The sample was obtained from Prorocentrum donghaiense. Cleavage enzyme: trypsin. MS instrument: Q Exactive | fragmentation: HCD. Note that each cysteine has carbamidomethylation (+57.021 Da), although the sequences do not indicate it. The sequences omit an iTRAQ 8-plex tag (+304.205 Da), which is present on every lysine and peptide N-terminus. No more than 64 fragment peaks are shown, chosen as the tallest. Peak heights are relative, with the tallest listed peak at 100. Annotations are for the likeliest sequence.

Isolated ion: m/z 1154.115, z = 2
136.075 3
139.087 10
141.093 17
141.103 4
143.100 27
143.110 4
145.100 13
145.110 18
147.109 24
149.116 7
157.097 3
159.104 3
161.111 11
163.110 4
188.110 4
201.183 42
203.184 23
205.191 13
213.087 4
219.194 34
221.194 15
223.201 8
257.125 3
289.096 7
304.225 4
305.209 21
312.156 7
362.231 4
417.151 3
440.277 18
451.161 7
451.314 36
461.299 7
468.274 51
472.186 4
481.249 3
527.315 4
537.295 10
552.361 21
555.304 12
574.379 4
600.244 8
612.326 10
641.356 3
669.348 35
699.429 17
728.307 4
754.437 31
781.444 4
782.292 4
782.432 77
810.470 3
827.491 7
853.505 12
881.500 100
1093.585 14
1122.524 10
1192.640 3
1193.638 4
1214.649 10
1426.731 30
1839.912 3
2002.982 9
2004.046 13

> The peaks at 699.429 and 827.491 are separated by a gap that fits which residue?
The match is glutamine (Q): gap 128.062, residue mass 128.059.

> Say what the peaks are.
imm. Y (136.075); internal PD (213.087); internal QQ (257.125); internal CQ (289.096); tag ion (305.209); internal VPD (312.156); internal CQQ (417.151); a1 (440.277); y1 (451.314); b1 (468.274); internal PDVC (472.186); a2 (527.315); b2-18 (537.295); y2 (552.361); b2 (555.304); internal PDVCQ (600.244); b3 (612.326); a4 (641.356); b4 (669.348); y3 (699.429); a5 (754.437); b5 (782.432); y4-17 (810.470); y4 (827.491); a6 (853.505); b6 (881.500); b8 (1093.585); b9 (1192.640); b9 isotope (1193.638); y7 (1214.649); y9 (1426.731)

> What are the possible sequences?
YSGGLVPDVCQQFTK [high]

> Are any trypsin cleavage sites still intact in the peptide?
No.

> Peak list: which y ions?
y1, y2, y3, y4, y7 and y9.

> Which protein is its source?
fructose-bisphosphatase (PCOR1329_LOCUS69650, A0ABN9WTR9, Prorocentrum cordatum), residues 480 to 494 (other genes whose proteins hold it: 1).